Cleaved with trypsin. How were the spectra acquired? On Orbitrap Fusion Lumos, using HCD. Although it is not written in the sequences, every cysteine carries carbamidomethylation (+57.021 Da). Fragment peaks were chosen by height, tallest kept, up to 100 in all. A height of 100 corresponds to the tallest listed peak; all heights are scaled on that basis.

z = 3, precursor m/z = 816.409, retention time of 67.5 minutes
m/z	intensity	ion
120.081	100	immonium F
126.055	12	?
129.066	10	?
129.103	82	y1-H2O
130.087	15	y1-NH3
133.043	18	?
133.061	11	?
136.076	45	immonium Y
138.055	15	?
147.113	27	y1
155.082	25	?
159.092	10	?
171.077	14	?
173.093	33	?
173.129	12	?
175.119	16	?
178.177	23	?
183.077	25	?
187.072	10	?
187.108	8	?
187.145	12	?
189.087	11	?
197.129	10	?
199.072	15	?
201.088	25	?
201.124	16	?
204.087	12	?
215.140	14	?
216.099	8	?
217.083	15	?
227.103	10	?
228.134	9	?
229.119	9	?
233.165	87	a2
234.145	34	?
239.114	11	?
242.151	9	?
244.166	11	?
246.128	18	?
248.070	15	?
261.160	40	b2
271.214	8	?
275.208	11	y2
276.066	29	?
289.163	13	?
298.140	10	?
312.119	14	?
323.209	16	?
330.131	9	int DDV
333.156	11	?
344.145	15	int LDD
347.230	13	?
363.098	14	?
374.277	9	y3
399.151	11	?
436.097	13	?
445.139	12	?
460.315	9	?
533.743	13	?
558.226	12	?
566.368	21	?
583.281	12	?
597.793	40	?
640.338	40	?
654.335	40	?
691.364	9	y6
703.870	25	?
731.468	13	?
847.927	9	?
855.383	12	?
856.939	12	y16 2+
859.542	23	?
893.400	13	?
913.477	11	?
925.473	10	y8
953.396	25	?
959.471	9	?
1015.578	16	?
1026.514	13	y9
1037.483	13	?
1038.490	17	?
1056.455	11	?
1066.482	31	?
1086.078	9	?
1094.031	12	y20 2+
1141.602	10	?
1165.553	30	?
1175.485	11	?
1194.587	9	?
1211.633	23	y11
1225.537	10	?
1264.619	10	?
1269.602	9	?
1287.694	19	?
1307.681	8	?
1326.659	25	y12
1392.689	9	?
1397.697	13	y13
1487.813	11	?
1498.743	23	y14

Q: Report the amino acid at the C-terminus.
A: The residue is lysine (K).

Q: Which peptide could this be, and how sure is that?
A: FLLDDMTITAN(+0.98)GKTYASDDVKK (0.99)

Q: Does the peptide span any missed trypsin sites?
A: Cleavage was missed after K13 and K21, for a total of 2.

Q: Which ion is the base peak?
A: At m/z 120.081 the ion is immonium F, which denotes the immonium ion of phenylalanine.

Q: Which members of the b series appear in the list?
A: b2.